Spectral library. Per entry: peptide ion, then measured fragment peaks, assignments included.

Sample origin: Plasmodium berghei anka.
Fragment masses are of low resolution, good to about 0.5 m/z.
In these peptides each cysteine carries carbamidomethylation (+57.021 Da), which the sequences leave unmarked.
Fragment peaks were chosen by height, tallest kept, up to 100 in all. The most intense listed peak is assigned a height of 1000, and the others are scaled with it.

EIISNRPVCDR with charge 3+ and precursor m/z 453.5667
112.08 | 25
116.08 | 33
119.21 | 26
120.12 | 104
129.08 | 185
130.07 | 68
133.13 | 26
136.09 | 63
143.11 | 34
147.09 | 35
157.10 | 25
158.14 | 33
167.13 | 60
169.10 | 24
170.07 | 39
173.15 | 73
175.16 | 244 (y1)
176.18 | 30
185.15 | 24
197.12 | 249
198.15 | 44
199.16 | 26
201.18 | 56
202.12 | 46
212.13 | 32
215.12 | 353 (a2)
216.12 | 50
225.13 | 52
226.08 | 35
230.08 | 28
232.22 | 79
237.09 | 27
240.14 | 25
243.12 | 59 (b2)
244.06 | 25
254.13 | 33
296.17 | 30
306.15 | 31
323.21 | 57
324.09 | 46
330.20 | 26
341.23 | 34
347.13 | 72
358.20 | 80
364.17 | 28
370.14 | 28
376.19 | 28
393.28 | 33
394.16 | 50
401.90 | 83 (y6^2+)
433.09 | 49
441.70 | 34
443.20 | 34
446.15 | 46
448.28 | 34
450.26 | 94 (y3)
451.29 | 25 (y3 iso1)
456.96 | 31
458.73 | 173 (y7^2+)
459.46 | 63
462.34 | 36
463.90 | 33
465.04 | 30
471.22 | 49
472.25 | 44
484.42 | 24
485.42 | 33
487.36 | 32
493.49 | 90 (y8-H2O^2+)
494.27 | 54
502.23 | 1000 (y8^2+)
502.93 | 730
507.54 | 47
513.26 | 33
526.36 | 26
536.42 | 32
541.24 | 57
542.22 | 31
549.46 | 62
550.24 | 74
550.94 | 34
554.27 | 35
555.20 | 30
558.69 | 541 (y9^2+)
559.47 | 438
610.27 | 26
615.36 | 32
629.24 | 25
646.23 | 250 (y5)
647.19 | 89 (y5 iso1)
648.18 | 29
670.23 | 34
684.25 | 30
758.33 | 33
785.29 | 33
829.30 | 75
830.35 | 36
942.39 | 62
943.35 | 33
986.40 | 39
ID confidence: almost certain

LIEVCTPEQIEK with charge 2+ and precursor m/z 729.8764
120.09 | 28
129.06 | 92 (y1-H2O)
130.04 | 56
133.06 | 83
136.07 | 39
143.09 | 24
147.08 | 79 (y1)
171.12 | 40
183.02 | 70
185.17 | 37
198.46 | 27
199.18 | 1000 (a2)
200.18 | 85
201.20 | 135
211.15 | 45
214.01 | 25
215.14 | 50
226.21 | 30
227.15 | 624 (b2)
228.12 | 82
229.06 | 46
234.18 | 40
240.05 | 36
243.15 | 156
244.21 | 69
258.14 | 75 (y2-H2O)
260.09 | 28
262.20 | 40
268.11 | 23
270.22 | 24
276.17 | 51 (y2)
280.15 | 33
328.18 | 63 (a3)
338.45 | 23
342.13 | 52
343.10 | 26
354.11 | 25
355.14 | 335
356.20 | 302
357.23 | 42
371.10 | 94
372.27 | 37
381.13 | 84
389.21 | 130 (y3)
399.23 | 36
426.25 | 28
427.24 | 48 (a4)
439.41 | 30
440.20 | 59
448.29 | 35
452.31 | 29
454.17 | 37
455.13 | 53
456.16 | 62
466.10 | 25
468.24 | 157
469.33 | 29
488.39 | 43
490.17 | 25
491.88 | 27
499.24 | 29 (y4-H2O)
500.20 | 86 (y4-NH3)
501.32 | 26 (y4-NH3 iso1)
502.21 | 24
505.26 | 25
512.25 | 25
517.20 | 148 (y4)
518.22 | 24 (y4 iso1)
541.10 | 29
551.18 | 28
553.57 | 24
569.26 | 50
580.19 | 25
585.19 | 25
589.18 | 24
597.23 | 114 (b5-H2O)
598.17 | 31 (b5-H2O iso1)
616.25 | 55
646.28 | 30 (y5)
698.23 | 32 (b6-H2O)
711.31 | 38
712.22 | 28
715.47 | 28
725.31 | 24 (y6-H2O)
726.37 | 37 (y6-NH3)
743.33 | 542 (y6)
744.30 | 153 (y6 iso1)
826.44 | 32 (y7-H2O)
828.20 | 26
844.42 | 273 (y7)
845.33 | 55 (y7 iso1)
878.20 | 29
957.40 | 38
986.57 | 27
987.38 | 38 (y8-NH3)
988.48 | 25 (y8-NH3 iso1)
1004.45 | 293 (y8)
1005.42 | 70 (y8 iso1)
1103.51 | 112 (y9)
1104.57 | 61 (y9 iso1)
ID confidence: almost certain

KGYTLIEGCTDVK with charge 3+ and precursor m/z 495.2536
120.10 | 121
129.14 | 251 (y1-H2O)
130.09 | 197
133.04 | 93
136.07 | 379 (imm Y)
141.06 | 200
143.11 | 109
147.12 | 223 (y1)
159.09 | 156
169.24 | 77
171.17 | 79
187.20 | 104
197.23 | 109
199.16 | 108
204.12 | 101
215.16 | 342
216.18 | 91
218.17 | 69
225.17 | 70
228.11 | 72 (y2-H2O)
229.18 | 70
243.15 | 191
246.16 | 334 (y2)
247.18 | 121
251.12 | 142
266.19 | 70
272.09 | 72
284.19 | 144
303.19 | 113
304.11 | 118
311.74 | 77
316.30 | 69
321.11 | 78 (a3)
322.15 | 99
329.13 | 120
331.13 | 76
339.10 | 118
340.16 | 70
341.18 | 75
345.18 | 93
349.18 | 151 (b3)
350.14 | 68
358.42 | 67
361.28 | 139 (y3)
377.33 | 67
385.15 | 83
389.21 | 71
397.06 | 67
400.28 | 67
403.20 | 73 (b7^2+)
412.32 | 68
416.17 | 73
417.29 | 96
432.13 | 211 (b4-H2O or b8^2+)
433.11 | 79
434.26 | 157
436.23 | 69
448.29 | 78
450.20 | 218 (b4)
451.26 | 99
459.22 | 67
462.25 | 185 (y4)
463.23 | 98
477.18 | 73
478.20 | 66
486.09 | 85
500.44 | 72
502.22 | 85
504.85 | 67
518.31 | 70
519.24 | 68
527.23 | 78
528.12 | 106
535.24 | 189
545.25 | 405 (b5-H2O)
546.27 | 131
555.52 | 81
563.26 | 1000 (b5)
564.31 | 312 (b5 iso1)
613.20 | 82
614.13 | 69
617.38 | 75
622.29 | 86 (y5)
632.34 | 121
648.28 | 107
658.28 | 88
676.34 | 301 (b6)
677.36 | 106 (b6 iso1)
679.30 | 613 (y6)
680.28 | 173 (y6 iso1)
681.27 | 77
747.42 | 407
748.40 | 115
763.38 | 73
790.32 | 204
808.35 | 542 (y7)
809.29 | 230 (y7 iso1)
876.53 | 211
877.55 | 77
921.27 | 81
ID confidence: almost certain

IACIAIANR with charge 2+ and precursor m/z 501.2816
120.16 | 458
129.13 | 592
130.12 | 251
131.10 | 128
133.01 | 339
136.11 | 938
138.07 | 108
141.09 | 221
143.04 | 159
147.13 | 230
155.06 | 122
157.12 | 314 (a2)
158.10 | 121
159.06 | 106
169.08 | 140
173.10 | 105
175.07 | 172 (y1)
183.07 | 177
185.12 | 321 (b2)
186.16 | 560
187.15 | 215
197.06 | 176
199.14 | 151
201.12 | 149
209.14 | 153
211.18 | 122
212.13 | 239
213.12 | 125
214.11 | 517
215.10 | 143
217.12 | 170
226.15 | 110
227.20 | 108
232.05 | 155
235.14 | 134
237.11 | 171
240.11 | 277
242.20 | 115
244.13 | 154
245.11 | 204
246.11 | 345
249.16 | 401
254.15 | 198
258.11 | 147
270.21 | 188
271.15 | 155
274.12 | 137
280.18 | 112
283.15 | 107
284.12 | 123
285.25 | 161
298.14 | 562
301.20 | 242
316.12 | 152
324.14 | 151
325.24 | 99
328.13 | 103
329.23 | 126
335.72 | 109
344.13 | 154
345.16 | 493 (b3)
355.12 | 310
360.21 | 217 (y3)
369.10 | 214
371.11 | 99
373.14 | 100
382.14 | 176
383.07 | 160
395.15 | 118
400.24 | 448
409.29 | 107
411.23 | 178
416.23 | 122
441.47 | 100
443.09 | 171
444.09 | 105
466.20 | 139
467.26 | 185
473.26 | 355 (y4)
474.24 | 112 (y4 iso1)
483.26 | 252
484.23 | 313
486.24 | 127
537.20 | 137
538.19 | 109
544.29 | 1000 (y5)
545.26 | 302 (y5 iso1)
590.18 | 124
611.31 | 115
621.35 | 100
657.38 | 482 (y6)
658.29 | 299
659.24 | 197
670.38 | 212
726.29 | 446
817.32 | 559 (y7)
818.34 | 196 (y7 iso1)
839.41 | 106
888.42 | 274 (y8)
889.41 | 153 (y8 iso1)
ID confidence: almost certain